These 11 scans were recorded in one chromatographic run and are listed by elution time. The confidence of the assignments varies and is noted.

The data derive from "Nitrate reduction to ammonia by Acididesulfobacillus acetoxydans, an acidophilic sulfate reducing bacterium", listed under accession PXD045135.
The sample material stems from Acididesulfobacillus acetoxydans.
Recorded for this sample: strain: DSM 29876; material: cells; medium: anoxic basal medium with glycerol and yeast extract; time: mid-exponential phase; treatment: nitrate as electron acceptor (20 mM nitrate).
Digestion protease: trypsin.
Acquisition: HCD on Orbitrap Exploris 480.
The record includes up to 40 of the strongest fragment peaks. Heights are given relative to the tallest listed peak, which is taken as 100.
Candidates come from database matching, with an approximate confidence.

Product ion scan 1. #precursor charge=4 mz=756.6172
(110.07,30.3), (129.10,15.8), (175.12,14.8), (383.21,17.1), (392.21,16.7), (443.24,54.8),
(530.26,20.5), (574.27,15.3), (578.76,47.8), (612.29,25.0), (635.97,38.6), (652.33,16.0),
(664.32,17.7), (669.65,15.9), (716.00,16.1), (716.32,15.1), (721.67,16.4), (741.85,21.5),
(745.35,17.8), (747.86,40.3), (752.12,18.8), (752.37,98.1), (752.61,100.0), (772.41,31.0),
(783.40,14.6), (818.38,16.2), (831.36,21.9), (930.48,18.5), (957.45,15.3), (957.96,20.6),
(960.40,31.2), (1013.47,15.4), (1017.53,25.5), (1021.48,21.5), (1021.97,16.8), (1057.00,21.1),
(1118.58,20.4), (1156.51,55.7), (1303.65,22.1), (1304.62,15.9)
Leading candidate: RAGSAPKDQAQDQETHGGATSSAAEHFLR
Confidence: 90%
Molecular formula: C124H195N43O46
Taxon: Acididesulfobacillus acetoxydans
Ion assignments: imm. H (110.07); y1+ (175.12); b8-H2O++ (383.21); b8++ (392.21); b5+ (443.24); b16+++ (574.27); b18+++ (612.29); b19+++ (635.97); y13++ (652.33); b20+++ (669.65); b14++ (741.85); p-H2O++++ (752.12); p-NH3++++ (752.37); p-NH3++++ isotope (752.61); y6+ (772.41); y8+ (930.48); y18++ (957.45); y18++ isotope (957.96); y9+ (1017.53); y19++ (1021.48); y20++ (1057.00); y10+ (1118.58); y13+ (1303.65)
Probably co-isolated: GVSNPVEDGEPEER, 2+, precursor 757.35. Ions: y4+ (530.26); y6+ (716.32); y8+ (960.40); y10+ (1156.51)

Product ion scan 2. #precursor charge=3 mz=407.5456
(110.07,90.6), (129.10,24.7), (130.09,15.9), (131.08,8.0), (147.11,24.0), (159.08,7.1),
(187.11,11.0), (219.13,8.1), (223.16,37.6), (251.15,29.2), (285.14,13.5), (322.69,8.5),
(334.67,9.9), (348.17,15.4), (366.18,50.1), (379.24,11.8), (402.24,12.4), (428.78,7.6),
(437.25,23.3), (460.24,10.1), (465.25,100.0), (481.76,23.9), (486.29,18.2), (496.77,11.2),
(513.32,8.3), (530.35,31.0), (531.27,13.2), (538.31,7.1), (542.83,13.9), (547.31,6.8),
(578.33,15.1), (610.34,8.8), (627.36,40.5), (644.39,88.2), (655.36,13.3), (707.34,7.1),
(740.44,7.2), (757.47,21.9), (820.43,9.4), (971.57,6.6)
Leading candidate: ISAELDMEGKK
Confidence: 90%
Molecular formula: C51H89N13O19S
Taxon: Acididesulfobacillus acetoxydans
Ion assignments: y1-H2O+ (129.10); y1-NH3+ (130.09); y1+ (147.11); y6+ (707.34); y7+ (820.43)
Probably co-isolated: HIDVLNNRLK, 3+, precursor 407.91. Ions: b2+ (251.15); b3+ (366.18); b4+ (465.25); b5+ (578.33); y5+ (644.39); y6+ (757.47); y8+ (971.57)

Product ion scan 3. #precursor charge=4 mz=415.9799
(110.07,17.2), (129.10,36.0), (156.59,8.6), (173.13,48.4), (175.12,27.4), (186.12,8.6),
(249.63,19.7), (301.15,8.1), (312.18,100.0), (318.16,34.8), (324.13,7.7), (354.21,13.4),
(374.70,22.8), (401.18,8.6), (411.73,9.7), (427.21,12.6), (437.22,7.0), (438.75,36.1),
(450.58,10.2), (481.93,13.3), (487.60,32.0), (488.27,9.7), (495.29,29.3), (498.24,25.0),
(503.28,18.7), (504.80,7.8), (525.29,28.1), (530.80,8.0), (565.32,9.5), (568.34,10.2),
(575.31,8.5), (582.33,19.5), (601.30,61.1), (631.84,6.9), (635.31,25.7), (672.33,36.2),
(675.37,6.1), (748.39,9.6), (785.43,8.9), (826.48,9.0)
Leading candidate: SLREDALKLHADHR
Confidence: 99%
Molecular formula: C70H117N25O22
Taxon: Acididesulfobacillus acetoxydans
Ion assignments: imm. H (110.07); y2++ (156.59); a2+ (173.13); y1+ (175.12); y4++ (249.63); b5++ (301.15); y2+ (312.18); y5++ (318.16); internal-HAD (324.13); y9+++ (354.21); y6++ (374.70); internal-RED (401.18); p-NH3++++ (411.73); y3+ (427.21); internal-LHAD (437.22); y7++ (438.75); b12+++ (450.58); y12+++ (487.60); y8++ (495.29); y4+ (498.24); b9-H2O++ (504.80); y13+++ (525.29); y9++ (530.80); b10++ (582.33); b5+ (601.30); y5+ (635.31); b6+ (672.33); b12++ (675.37); y6+ (748.39); b7+ (785.43)

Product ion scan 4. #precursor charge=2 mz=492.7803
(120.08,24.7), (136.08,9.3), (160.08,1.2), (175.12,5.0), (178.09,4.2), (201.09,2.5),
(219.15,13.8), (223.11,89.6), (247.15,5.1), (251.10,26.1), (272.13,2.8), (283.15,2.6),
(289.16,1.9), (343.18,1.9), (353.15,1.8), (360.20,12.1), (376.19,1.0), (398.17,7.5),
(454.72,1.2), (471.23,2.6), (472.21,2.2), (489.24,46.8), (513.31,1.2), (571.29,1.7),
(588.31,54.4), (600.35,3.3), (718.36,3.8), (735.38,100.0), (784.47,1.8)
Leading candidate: AEALSAGPLR
Confidence: 90%
Molecular formula: C42H73N13O14
Taxon: Acididesulfobacillus acetoxydans
Ion assignments: y1+ (175.12); b2+ (201.09); y5+ (513.31); y6+ (600.35); y8+ (784.47)
Probably co-isolated: SYFVEANR, 2+, precursor 493.24. Ions: b2+ (251.10); y2+ (289.16); y3+ (360.20); b3+ (398.17); y4+ (489.24); y5+ (588.31); y6+ (735.38)

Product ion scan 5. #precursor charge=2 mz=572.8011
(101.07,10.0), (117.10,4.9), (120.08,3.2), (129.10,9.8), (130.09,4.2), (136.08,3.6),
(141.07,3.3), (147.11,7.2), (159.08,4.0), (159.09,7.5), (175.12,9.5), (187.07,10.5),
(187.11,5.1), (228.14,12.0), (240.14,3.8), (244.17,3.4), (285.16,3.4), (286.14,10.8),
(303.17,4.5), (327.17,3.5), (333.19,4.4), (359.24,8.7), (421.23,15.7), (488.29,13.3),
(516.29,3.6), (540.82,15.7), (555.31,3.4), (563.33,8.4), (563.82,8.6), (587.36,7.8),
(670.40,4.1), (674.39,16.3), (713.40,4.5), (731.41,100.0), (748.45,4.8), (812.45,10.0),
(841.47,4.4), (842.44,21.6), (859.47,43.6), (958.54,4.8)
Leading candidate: ADVQGSVEALR
Confidence: 90%
Molecular formula: C47H81N15O18
Ion assignments: imm. Q (101.07); a2+ (159.08); y1+ (175.12); b2+ (187.07); internal-SV (187.11); internal-VQ (228.14); b3+ (286.14); y3+ (359.24); y8-H2O++ (421.23); y4+ (488.29); y5+ (587.36); y6+ (674.39); y7-H2O+ (713.40); y7+ (731.41); y8-NH3+ (842.44); y8+ (859.47); y9+ (958.54)

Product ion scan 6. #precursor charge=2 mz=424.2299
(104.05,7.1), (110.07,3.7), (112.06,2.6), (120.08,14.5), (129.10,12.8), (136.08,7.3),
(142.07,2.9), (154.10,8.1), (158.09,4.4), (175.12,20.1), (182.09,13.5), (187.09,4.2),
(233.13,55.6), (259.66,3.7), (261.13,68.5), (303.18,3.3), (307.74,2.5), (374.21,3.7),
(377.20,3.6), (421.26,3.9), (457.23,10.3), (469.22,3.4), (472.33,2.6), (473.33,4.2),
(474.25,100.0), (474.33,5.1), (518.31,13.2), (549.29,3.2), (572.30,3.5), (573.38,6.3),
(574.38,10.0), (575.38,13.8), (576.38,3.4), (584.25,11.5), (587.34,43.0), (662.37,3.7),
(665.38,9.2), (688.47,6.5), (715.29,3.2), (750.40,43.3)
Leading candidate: [-17.0265]-QAFPFVR
Confidence: 90%
Molecular formula: C42H58N10O9
Taxon: Acididesulfobacillus acetoxydans
Ion assignments: imm. F (120.08); y1-NH3+ (158.09); y1+ (175.12); y4++ (259.66); y3+ (421.26); y4+ (518.31); y5+ (665.38)

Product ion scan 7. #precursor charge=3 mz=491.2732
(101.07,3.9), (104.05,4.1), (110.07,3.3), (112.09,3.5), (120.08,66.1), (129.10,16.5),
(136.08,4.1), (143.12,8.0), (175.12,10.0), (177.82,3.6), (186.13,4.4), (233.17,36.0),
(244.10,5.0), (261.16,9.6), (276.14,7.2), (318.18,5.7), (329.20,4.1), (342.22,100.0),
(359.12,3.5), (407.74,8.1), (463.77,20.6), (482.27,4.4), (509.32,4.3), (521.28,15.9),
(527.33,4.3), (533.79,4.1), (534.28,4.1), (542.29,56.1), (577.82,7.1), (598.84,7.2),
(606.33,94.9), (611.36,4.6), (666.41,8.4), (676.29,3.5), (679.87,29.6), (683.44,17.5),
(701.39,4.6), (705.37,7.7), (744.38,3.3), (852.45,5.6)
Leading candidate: LFGLDQDPAAIRR
Confidence: 99%
Molecular formula: C65H106N20O19
Taxon: Acididesulfobacillus acetoxydans
Ion assignments: imm. Q (101.07); imm. R-NH3 (112.09); imm. F (120.08); y1+ (175.12); a2+ (233.17); internal-DQ (244.10); b2+ (261.16); b3+ (318.18); y6++ (342.22); internal-DQD (359.12); y8++ (463.77); internal-PAAIR (509.32); y9++ (521.28); y10++ (577.82); y11++ (606.33); y6-NH3+ (666.41); y12++ (679.87); y6+ (683.44)

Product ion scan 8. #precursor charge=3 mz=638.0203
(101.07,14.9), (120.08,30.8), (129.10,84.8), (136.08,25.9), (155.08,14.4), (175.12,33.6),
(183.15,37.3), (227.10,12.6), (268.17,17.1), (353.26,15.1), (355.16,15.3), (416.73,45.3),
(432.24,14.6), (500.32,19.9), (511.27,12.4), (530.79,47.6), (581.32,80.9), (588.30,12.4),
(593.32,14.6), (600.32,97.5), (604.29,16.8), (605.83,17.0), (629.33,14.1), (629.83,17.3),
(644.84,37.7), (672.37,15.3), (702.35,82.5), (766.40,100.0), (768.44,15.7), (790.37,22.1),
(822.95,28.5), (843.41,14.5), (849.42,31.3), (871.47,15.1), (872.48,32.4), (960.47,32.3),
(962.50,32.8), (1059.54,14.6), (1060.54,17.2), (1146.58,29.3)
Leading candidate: LGPIKDLDLDMERGAIR
Confidence: 99%
Molecular formula: C82H142N24O26S
Taxon: Acididesulfobacillus acetoxydans
Ion assignments: y1+ (175.12); b3+ (268.17); y7++ (416.73); y9++ (530.79); y15+++ (581.32); y10++ (588.30); y16+++ (600.32); y11++ (644.84); y12++ (702.35); y13++ (766.40); y14++ (822.95); y15++ (871.47)
Probably co-isolated: KSVGLWGDAWR, 2+, precursor 637.84. Ions: y3+ (432.24); y5+ (604.29); y6+ (790.37); y8+ (960.47); y9+ (1059.54); y10+ (1146.58)

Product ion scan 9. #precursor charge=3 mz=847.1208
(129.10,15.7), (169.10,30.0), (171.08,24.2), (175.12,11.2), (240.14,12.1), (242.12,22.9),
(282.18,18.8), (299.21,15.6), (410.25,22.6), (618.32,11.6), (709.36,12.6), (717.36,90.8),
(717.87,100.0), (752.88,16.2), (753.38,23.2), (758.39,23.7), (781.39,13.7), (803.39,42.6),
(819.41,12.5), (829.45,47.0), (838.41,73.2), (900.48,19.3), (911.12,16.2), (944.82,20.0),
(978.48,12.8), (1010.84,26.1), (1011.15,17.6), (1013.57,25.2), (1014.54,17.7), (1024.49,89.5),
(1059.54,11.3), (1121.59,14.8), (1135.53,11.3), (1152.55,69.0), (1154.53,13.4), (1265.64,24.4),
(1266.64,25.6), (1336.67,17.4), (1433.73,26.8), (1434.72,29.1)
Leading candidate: ALREDVGTGDLSAQILAPDLTGQAK
Confidence: 60%
Ion assignments: y1-H2O+ (129.10); y8+ (829.45); y9+ (900.48); y10+ (1013.57)
Probably co-isolated: STAPALQWGYNSLER, 2+, precursor 846.93. Ions: y1+ (175.12); y5+ (618.32); y7+ (838.41); y8+ (1024.49); y9+ (1152.55); y11+ (1336.67)

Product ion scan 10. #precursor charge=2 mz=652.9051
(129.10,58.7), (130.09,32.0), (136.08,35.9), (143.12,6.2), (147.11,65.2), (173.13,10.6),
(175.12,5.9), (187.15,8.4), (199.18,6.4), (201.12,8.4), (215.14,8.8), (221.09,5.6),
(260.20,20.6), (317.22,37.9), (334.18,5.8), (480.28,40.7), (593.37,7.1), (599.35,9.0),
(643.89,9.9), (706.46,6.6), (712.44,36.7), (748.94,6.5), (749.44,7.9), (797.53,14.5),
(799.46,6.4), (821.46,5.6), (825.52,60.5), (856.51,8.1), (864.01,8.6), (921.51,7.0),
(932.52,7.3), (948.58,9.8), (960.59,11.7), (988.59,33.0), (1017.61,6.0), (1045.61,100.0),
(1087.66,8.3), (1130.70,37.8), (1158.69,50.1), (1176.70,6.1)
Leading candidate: SLRELLIYGLK
Confidence: 99%
Molecular formula: C61H105N15O16
Taxon: Acididesulfobacillus acetoxydans
Ion assignments: y1-H2O+ (129.10); y1-NH3+ (130.09); imm. Y (136.08); y1+ (147.11); a2+ (173.13); b2+ (201.12); internal-YG (221.09); y2+ (260.20); y3+ (317.22); internal-IYG (334.18); y4+ (480.28); y5+ (593.37); b5+ (599.35); p-H2O++ (643.89); y6+ (706.46); b6+ (712.44); a7+ (797.53); b7+ (825.52); y8+ (948.58); b8+ (988.59); a9+ (1017.61); b9+ (1045.61); y9-NH3+ (1087.66); a10+ (1130.70); b10+ (1158.69)

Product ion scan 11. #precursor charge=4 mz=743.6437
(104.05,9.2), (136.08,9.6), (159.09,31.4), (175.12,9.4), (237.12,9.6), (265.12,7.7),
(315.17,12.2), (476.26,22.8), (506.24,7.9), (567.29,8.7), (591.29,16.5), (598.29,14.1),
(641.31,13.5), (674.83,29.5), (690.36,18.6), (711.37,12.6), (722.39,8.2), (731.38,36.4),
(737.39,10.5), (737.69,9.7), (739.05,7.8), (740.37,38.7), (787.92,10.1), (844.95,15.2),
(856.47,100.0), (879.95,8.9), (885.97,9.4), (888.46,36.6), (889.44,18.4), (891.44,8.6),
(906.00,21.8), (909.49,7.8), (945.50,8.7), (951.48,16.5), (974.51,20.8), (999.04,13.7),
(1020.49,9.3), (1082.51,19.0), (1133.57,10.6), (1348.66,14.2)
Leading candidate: YTPTAAAADLWVPIRPGTDTALVDGMIR
Confidence: 90%
Molecular formula: C133H211N35O40S
Taxon: Acididesulfobacillus acetoxydans
Ion assignments: imm. M (104.05); imm. Y (136.08); imm. W (159.09); y1+ (175.12); a2+ (237.12); b2+ (265.12); internal-TAAA (315.17); y4+ (476.26); y5+ (591.29); y6+ (690.36); y16++ (856.47); y17++ (906.00); y18++ (999.04)
Probably co-isolated: VFEHQVPGGMISNLISQLEEQKAMER, 4+, precursor 743.38. Ions: y4+ (506.24); b5+ (641.31); b6+ (740.37); y7+ (891.44); b9+ (951.48); b10+ (1082.51); y9+ (1133.57); y11+ (1348.66)